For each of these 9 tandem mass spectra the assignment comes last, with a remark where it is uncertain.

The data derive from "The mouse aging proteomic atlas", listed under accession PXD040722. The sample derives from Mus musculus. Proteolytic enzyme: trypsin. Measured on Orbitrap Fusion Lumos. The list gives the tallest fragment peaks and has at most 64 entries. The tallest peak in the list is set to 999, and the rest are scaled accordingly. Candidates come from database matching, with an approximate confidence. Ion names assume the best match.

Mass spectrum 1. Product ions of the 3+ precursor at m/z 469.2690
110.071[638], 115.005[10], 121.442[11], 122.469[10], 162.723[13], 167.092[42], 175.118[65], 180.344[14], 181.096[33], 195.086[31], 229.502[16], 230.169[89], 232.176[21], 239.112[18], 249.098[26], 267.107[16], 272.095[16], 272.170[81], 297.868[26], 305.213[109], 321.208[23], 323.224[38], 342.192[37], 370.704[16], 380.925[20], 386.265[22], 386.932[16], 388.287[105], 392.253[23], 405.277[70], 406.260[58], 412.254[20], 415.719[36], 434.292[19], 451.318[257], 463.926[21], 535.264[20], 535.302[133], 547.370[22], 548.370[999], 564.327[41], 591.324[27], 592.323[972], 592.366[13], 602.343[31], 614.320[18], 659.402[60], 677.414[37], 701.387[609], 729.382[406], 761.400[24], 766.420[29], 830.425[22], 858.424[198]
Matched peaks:
451.32 y1
548.37 y2
677.41 y3
406.26 b1
535.30 b2
592.32 b3
729.38 b4
858.42 b5
434.29 y1-17
659.40 y3-18
564.33 a3
701.39 a4
830.43 a5
167.09 internal GH-28
195.09 internal GH
239.11 internal HE-28
249.10 internal HE-18
267.11 internal HE
110.07 imm(H)
305.21 tag ion
Top hit: (+304.21)-TEGHEPK(+304.21) (prob. 0.90)
Modifications: a TMTpro tag on the N-terminus and a TMTpro tag on K7; Theoretical neutral mass: 1404.7858 Da; Share of listed intensity explained: 82%; Backbone bonds with an ion: 6 of 6

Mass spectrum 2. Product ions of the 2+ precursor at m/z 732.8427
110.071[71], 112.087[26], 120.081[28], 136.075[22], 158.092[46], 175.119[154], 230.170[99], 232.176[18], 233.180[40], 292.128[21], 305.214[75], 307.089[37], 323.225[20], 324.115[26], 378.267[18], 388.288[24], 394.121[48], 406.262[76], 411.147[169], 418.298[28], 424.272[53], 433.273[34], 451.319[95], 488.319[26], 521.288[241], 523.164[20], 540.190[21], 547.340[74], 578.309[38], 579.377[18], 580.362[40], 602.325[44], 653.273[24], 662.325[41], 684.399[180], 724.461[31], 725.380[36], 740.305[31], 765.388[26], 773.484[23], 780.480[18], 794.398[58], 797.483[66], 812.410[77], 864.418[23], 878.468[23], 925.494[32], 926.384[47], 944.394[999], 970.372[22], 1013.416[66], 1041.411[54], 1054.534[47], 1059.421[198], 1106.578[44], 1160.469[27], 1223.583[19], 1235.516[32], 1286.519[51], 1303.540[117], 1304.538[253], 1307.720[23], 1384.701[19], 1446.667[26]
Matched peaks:
175.12 y1
324.12 y2
411.15 y3
944.39 y8
1059.42 y9
406.26 b1
521.29 b2
1054.53 b7
158.09 y1-17
307.09 y2-17
394.12 y3-17
926.38 y8-18
1041.41 y9-18
378.27 a1
112.09 imm(R-17)
120.08 imm(F)
305.21 tag ion
Top hit: [+304.2071]-TDSDLFASC[+45.9877]R (prob. 0.25)

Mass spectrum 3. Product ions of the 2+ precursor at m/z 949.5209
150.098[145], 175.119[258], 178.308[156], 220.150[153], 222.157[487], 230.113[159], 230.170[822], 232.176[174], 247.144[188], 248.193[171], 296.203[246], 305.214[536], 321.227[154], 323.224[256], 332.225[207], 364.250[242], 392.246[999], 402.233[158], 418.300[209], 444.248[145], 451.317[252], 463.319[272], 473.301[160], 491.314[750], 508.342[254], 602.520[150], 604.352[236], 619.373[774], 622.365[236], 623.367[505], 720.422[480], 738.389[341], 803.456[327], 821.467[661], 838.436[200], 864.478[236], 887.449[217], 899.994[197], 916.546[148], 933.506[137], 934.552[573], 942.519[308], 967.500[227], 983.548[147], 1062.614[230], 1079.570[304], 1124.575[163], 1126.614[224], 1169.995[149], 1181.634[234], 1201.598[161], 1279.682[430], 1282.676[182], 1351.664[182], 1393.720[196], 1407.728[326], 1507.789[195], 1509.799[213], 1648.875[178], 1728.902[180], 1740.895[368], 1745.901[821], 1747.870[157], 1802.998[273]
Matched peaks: no assignments
Top hit: unassigned

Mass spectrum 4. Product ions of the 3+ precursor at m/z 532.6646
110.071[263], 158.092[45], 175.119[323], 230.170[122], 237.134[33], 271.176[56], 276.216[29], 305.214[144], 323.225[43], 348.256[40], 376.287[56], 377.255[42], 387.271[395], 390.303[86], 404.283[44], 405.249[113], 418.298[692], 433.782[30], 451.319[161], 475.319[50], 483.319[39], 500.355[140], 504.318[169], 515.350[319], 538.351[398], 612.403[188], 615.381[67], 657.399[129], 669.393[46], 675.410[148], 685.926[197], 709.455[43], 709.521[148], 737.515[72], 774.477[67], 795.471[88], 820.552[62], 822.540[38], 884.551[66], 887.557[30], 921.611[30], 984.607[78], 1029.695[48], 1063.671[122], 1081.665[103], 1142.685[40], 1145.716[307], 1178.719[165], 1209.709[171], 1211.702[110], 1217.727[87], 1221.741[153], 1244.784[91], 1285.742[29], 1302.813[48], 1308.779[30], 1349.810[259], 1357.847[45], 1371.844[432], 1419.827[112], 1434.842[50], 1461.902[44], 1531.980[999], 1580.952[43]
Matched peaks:
175.12 y1
387.27 y3
615.38 y5
737.52 b1
884.55 b2
1209.71 b5
1308.78 b6
158.09 y1-17
271.18 y2-17
795.47 y7-64
820.55 b2-64
1145.72 b5-64
1244.78 b6-64
709.52 a1
305.21 tag ion
Top hit: (+304.21)-K(+304.21)M(+15.99)PLDVLR (prob. 0.80)

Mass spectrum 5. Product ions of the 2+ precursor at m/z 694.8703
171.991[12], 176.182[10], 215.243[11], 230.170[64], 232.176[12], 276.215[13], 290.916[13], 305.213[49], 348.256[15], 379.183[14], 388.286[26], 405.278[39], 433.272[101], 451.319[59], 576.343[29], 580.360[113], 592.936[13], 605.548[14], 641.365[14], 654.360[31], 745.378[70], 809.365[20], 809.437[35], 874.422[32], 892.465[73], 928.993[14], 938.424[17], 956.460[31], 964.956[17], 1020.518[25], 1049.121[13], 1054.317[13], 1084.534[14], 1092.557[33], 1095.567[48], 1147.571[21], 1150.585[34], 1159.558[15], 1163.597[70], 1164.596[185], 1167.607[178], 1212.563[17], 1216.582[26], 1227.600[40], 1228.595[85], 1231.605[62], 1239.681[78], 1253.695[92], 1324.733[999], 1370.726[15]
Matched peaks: no assignments
Top hit: none found

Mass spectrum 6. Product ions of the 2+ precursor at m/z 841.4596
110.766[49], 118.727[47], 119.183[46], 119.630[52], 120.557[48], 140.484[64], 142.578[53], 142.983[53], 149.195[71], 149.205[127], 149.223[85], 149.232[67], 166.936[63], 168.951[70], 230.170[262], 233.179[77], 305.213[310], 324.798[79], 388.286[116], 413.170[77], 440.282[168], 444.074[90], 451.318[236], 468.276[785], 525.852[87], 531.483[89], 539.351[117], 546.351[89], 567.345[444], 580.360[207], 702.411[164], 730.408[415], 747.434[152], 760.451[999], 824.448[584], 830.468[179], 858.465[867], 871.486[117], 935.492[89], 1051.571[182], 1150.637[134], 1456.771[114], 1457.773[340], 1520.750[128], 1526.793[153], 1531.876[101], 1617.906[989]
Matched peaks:
451.32 y1
580.36 y2
824.45 y4
468.28 b1
567.35 b2
730.41 b3
858.47 b4
760.45 y4-64
1051.57 y6-64
1150.64 y7-64
440.28 a1
539.35 a2
702.41 a3
830.47 a4
305.21 tag ion
Top hit: (+304.21)-YVYQPM(+15.99)EK(+304.21) (prob. 0.85)
Modifications: a TMTpro tag on the N-terminus, oxidation on M6 and a TMTpro tag on K8; Theoretical neutral mass: 1680.9042 Da; Share of listed intensity explained: 59%; Backbone bonds with an ion: 6 of 7

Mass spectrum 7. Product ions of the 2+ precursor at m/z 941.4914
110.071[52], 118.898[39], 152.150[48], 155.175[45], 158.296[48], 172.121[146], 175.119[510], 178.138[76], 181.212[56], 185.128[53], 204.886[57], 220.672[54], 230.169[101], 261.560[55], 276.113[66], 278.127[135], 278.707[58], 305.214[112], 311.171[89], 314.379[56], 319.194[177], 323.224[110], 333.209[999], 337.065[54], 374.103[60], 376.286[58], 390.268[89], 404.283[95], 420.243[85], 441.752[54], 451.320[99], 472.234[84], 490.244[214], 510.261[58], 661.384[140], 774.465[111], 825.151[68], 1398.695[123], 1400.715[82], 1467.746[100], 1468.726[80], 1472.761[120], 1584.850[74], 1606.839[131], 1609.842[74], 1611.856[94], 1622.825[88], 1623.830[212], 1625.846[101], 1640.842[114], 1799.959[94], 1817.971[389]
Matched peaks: no assignments
Top hit: not identified

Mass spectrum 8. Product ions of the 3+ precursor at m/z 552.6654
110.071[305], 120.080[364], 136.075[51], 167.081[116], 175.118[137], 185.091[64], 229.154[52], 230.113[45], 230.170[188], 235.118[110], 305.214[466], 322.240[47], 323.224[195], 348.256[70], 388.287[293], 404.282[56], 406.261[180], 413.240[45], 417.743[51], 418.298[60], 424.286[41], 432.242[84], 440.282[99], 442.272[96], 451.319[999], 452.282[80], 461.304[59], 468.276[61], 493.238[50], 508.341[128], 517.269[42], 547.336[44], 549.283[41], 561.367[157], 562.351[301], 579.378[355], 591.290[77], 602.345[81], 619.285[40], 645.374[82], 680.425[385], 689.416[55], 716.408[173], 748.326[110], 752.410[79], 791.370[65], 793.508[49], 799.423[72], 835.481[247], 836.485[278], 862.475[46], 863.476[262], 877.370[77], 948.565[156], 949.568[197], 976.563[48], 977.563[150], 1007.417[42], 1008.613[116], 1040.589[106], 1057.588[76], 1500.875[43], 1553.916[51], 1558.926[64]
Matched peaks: no assignments
Top hit: none found

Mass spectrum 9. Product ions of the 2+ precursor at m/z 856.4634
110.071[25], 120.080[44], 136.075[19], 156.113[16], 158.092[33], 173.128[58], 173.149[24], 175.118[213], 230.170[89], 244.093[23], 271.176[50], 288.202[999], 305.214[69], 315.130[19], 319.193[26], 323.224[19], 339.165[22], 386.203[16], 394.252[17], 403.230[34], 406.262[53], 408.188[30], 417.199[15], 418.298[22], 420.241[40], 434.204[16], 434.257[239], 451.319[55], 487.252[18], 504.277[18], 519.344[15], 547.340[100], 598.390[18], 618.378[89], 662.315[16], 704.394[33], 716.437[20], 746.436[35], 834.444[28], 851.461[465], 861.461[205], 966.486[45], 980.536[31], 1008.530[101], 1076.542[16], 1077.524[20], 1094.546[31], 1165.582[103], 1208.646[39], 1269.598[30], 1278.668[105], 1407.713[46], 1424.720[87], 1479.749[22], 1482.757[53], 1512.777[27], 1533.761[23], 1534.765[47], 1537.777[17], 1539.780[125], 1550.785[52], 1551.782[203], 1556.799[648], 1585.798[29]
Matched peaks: no assignments
Top hit: no reliable match